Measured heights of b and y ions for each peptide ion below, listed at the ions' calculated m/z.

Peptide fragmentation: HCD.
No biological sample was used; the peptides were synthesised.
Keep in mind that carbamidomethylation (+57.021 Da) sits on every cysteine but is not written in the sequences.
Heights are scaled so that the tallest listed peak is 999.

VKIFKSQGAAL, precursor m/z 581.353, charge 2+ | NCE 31
```
132.102 <320> "y1+"
203.139 <340> "y2+"
228.171 <709> "b2+"
274.176 <20> "y3+"
331.198 <30> "y4+"
341.255 <270> "b3+"
459.256 <50> "y5+"
480.287 <90> "b9++"
488.323 <110> "b4+"
515.806 <180> "b10++"
531.819 <420> "y10++"
546.288 <90> "y6+"
616.418 <50> "b5+"
674.383 <200> "y7+"
821.452 <609> "y8+"
831.509 <60> "b7+"
888.530 <40> "b8+"
934.536 <999> "y9+"
959.567 <220> "b9+"
1030.604 <100> "b10+"
```

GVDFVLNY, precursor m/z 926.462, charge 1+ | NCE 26
```
157.097 <20> "b2+"
272.124 <220> "b3+"
296.124 <160> "y2+"
409.208 <150> "y3+"
419.193 <819> "b4+"
508.277 <80> "y4+"
518.261 <999> "b5+"
631.345 <480> "b6+"
655.345 <40> "y5+"
745.388 <350> "b7+"
```

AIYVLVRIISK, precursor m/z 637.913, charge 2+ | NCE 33
```
147.113 <300> "y1+"
185.128 <500> "b2+"
234.145 <549> "y2+"
347.229 <83> "y3+"
348.192 <666> "b3+"
408.261 <67> "b7++"
414.787 <67> "y7++"
447.260 <233> "b4+"
460.313 <50> "y4+"
464.321 <150> "y8++"
545.853 <999> "y9++"
560.344 <67> "b5+"
602.395 <100> "y10++"
616.414 <233> "y5+"
715.482 <433> "y6+"
815.514 <117> "b7+"
828.567 <999> "y7+"
927.635 <649> "y8+"
1041.682 <266> "b9+"
1090.698 <782> "y9+"
1128.714 <83> "b10+"
```

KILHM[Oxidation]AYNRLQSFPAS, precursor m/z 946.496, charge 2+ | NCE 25
```
274.140 <430> "y3+"
355.270 <40> "b3+"
421.208 <70> "y4+"
492.329 <130> "b4+"
508.240 <30> "y5+"
636.299 <50> "y6+"
639.365 <40> "b5+"
692.880 <190> "b11++"
710.402 <30> "b6+"
736.396 <140> "b12++"
769.364 <170> "y13++"
809.930 <999> "b13++"
825.906 <160> "y14++"
858.456 <100> "b14++"
873.465 <40> "b7+"
882.448 <40> "y15++"
893.975 <420> "b15++"
905.484 <90> "y8+"
1019.527 <50> "y9+"
1182.590 <50> "y10+"
1253.627 <70> "y11+"
1256.693 <40> "b10+"
1400.663 <50> "y12+"
```

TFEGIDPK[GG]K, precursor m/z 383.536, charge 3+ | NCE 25
```
147.113 <90> "y1+"
243.655 <330> "y3++"
249.123 <569> "b2+"
301.169 <60> "y4++"
378.166 <80> "b3+"
389.251 <140> "y2+"
435.187 <230> "b4+"
486.303 <999> "y3+"
524.277 <40> "y8++"
548.271 <60> "b5+"
601.330 <410> "y4+"
663.298 <40> "b6+"
714.414 <130> "y5+"
771.436 <190> "y6+"
900.479 <40> "y7+"
```

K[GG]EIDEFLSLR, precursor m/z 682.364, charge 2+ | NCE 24
```
175.119 <110> "y1+"
288.203 <70> "y2+"
372.188 <450> "b2+"
375.235 <320> "y3+"
485.272 <370> "b3+"
488.319 <130> "y4+"
600.299 <150> "b4+"
635.388 <210> "y5+"
729.341 <110> "b5+"
764.430 <230> "y6+"
876.410 <110> "b6+"
879.457 <619> "y7+"
989.494 <210> "b7+"
992.541 <999> "y8+"
1076.526 <50> "b8+"
1121.584 <170> "y9+"
1189.610 <60> "b9+"
```

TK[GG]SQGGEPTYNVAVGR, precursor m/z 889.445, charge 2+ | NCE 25
```
232.140 <260> "y2+"
331.209 <100> "y3+"
344.193 <380> "b2+"
402.246 <240> "y4+"
431.225 <140> "b3+"
559.283 <120> "b4+"
615.357 <80> "y6+"
616.305 <100> "b5+"
778.421 <90> "y7+"
802.369 <440> "b7+"
976.521 <999> "y9+"
1105.564 <100> "y10+"
1162.585 <140> "y11+"
1163.533 <140> "b10+"
1219.607 <410> "y12+"
1347.665 <230> "y13+"
1376.644 <110> "b12+"
1434.697 <699> "y14+"
1447.681 <90> "b13+"
```